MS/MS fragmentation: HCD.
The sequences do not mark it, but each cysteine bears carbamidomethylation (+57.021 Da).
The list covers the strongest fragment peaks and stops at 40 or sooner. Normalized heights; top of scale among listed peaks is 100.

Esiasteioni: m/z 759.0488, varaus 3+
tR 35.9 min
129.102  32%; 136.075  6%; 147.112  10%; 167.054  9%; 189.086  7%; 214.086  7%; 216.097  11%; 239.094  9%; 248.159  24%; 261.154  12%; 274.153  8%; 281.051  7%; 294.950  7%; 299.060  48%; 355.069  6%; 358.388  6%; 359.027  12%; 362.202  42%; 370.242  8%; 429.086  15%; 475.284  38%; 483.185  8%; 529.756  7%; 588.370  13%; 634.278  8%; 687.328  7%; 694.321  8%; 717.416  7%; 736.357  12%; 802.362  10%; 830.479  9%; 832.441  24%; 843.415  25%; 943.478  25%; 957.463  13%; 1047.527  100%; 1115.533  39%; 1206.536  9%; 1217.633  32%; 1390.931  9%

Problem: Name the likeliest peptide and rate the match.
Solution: KQLSEEQNTGISQDEILTNK [99%]

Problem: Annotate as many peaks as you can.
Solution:
ion	m/z
y1-H2O	129.102
y1	147.112
int. NT	216.097
y2	261.154
y3	362.202
b3	370.242
y4	475.284
b9 2+	529.756
y5	588.370
y6	717.416
y7	832.441
b7	843.415
y8-NH3	943.478
b8	957.463
y9	1047.527
b10	1115.533
y11	1217.633

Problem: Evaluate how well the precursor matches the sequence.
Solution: The calculated m/z is 759.0519, so the error is -4.1 ppm.

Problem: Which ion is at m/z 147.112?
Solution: Identity of m/z 147.112: y1 - the last residue (K), charge 1+.